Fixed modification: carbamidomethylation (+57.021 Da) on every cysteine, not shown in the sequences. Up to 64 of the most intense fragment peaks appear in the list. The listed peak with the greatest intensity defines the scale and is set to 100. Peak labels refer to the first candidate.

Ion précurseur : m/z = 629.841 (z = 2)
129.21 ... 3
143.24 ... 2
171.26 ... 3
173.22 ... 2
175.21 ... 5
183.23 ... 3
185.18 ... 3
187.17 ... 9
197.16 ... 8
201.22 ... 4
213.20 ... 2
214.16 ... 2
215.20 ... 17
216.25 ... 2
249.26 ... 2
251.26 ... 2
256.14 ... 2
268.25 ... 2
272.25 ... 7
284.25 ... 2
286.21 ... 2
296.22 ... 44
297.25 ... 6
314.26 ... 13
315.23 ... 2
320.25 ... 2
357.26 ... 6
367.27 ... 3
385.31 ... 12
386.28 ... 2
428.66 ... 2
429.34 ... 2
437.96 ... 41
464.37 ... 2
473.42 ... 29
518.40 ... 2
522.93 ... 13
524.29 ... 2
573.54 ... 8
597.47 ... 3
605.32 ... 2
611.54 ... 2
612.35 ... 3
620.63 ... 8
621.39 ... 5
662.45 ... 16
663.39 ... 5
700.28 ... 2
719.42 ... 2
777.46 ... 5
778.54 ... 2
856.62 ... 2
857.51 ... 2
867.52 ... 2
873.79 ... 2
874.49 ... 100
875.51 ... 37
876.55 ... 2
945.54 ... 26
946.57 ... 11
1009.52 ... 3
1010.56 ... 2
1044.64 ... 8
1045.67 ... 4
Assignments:
ion	m/z
a3	286.21
Candidate: LTVAPDGSQSKR [possible]

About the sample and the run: Conditions of this sample: run type: standard. Fragmentation method: HCD. No biological sample was used; the peptides were synthesised.